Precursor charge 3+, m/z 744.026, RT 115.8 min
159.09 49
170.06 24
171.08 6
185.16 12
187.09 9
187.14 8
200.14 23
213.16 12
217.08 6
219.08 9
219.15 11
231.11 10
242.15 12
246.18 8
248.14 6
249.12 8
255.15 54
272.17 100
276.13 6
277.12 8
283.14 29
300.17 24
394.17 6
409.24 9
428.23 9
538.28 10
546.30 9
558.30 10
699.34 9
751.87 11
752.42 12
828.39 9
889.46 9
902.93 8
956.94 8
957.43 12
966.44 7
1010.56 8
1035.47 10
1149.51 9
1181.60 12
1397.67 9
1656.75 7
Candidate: WLQFEESEGDEKTIEYVK
Certainty: 99%
Not ruled out: none
Chemical formula: C101H148N22O35
Calculated mass: 2229.0477 Da
Protein match: rRNA biogenesis protein RRP5 (RRP5, Q05022)
Precursor neutral mass: 2229.056 Da
Matched peaks:
159.09 → imm W
242.15 → LQ internal
246.18 → y2
248.14 → QF-CO internal
249.12 → FE-CO internal
272.17 → a2
276.13 → QF internal
277.12 → FE internal
300.17 → b2
409.24 → y3
428.23 → b3
538.28 → y4
699.34 → y12++
752.42 → y6
828.39 → y14++
956.94 → y16-H2O++
957.43 → y16-NH3++
1181.60 → y10
1397.67 → y12

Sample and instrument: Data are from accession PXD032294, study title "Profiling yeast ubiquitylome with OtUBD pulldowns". organism=Saccharomyces cerevisiae. The sample: material: whole cell lysate, affinity pulldown eluate; medium: YPD; time: mid-exponential phase. Proteins were subjected to digestion with trypsin. What were the spectra measured on? Q Exactive.